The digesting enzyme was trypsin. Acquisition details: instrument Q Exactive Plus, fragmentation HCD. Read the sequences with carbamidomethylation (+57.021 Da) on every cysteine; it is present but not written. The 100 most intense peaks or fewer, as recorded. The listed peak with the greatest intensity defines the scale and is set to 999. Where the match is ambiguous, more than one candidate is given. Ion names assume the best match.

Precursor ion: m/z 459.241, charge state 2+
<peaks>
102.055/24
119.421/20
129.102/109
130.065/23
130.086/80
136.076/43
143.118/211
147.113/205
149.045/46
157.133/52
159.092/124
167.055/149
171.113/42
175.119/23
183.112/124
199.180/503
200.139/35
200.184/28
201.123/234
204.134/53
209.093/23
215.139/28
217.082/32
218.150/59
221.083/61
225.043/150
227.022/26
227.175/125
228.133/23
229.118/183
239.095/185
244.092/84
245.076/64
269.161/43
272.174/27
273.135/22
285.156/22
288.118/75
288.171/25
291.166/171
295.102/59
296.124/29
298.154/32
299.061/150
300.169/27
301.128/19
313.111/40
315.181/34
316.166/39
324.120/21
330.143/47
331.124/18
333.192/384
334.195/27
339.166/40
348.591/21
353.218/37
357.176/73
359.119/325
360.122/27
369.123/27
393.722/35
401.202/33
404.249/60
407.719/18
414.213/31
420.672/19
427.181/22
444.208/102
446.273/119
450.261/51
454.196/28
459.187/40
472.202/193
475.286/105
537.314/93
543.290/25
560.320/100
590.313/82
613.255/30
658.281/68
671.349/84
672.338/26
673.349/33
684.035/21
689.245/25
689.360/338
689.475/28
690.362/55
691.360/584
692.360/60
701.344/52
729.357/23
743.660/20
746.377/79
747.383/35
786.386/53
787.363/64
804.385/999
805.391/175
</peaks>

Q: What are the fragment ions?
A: y1 +K (147.113), y2 +W (333.192), y3 +L (446.273), y4 +N (560.320), y5 +E (689.360), y6 +D (804.385), b2 +ID (229.118), b4 +EN (472.202), y1-H2O (129.102), y1-NH3 (130.086), y2-H2O (315.181), y2-NH3 (316.166), y4-NH3 (543.290), y5-H2O (671.349), y5-NH3 (672.338), y6-H2O (786.386), y6-NH3 (787.363), b4-H2O (454.196), a2 (201.123), a4 (444.208), internal ENL-H2O (339.166), internal ENL (357.176), internal DEN (359.119), internal NLW (414.213), imm. E (102.055), imm. W (159.092), y2+i (334.195), internal DEN+i (360.122), y5+i (690.362), y6+i (805.391)

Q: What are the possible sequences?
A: IDENLWK [near certain]
Probably mixed in: LLTDALSGK, 2+, precursor 459.27. Ions: y2 (204.134), b2 (227.175), y3 (291.166), y4 (404.249), y5 (475.286), y6 (590.313), y7 (691.360)